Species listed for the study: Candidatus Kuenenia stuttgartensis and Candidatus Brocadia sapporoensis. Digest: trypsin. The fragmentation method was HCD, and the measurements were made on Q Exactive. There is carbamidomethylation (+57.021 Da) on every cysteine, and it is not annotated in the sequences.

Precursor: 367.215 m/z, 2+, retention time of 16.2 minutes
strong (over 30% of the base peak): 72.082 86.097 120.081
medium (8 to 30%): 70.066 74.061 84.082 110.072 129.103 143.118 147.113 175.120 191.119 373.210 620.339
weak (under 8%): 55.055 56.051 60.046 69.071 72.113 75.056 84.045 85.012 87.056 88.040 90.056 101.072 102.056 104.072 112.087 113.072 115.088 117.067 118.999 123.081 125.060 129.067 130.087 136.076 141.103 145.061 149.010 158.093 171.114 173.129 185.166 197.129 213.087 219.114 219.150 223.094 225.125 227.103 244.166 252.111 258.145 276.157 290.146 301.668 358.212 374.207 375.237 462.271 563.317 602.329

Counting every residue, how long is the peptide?
7 amino acid residues.

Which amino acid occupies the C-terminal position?
R = arginine.

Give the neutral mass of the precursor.
By the relation M = (m/z − 1.00728) × 2, M is 732.415 Da.

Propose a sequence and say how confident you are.
IGTSSLR (98%)

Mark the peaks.
imm S (60.046); imm T (74.061); imm L/I (86.097); imm R-NH3 (112.087); a2 (143.118); y1-NH3 (158.093); b2 (171.114); y1 (175.120); a3 (244.166); y6-H2O²⁺ (301.668); p-H2O²⁺ (358.212); y3 (375.237); y4 (462.271); y5 (563.317); y6-H2O (602.329); y6 (620.339)

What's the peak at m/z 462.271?
The ion observed at m/z 462.271 is y4. It represents the last 4 residues (SSLR), charge 1+.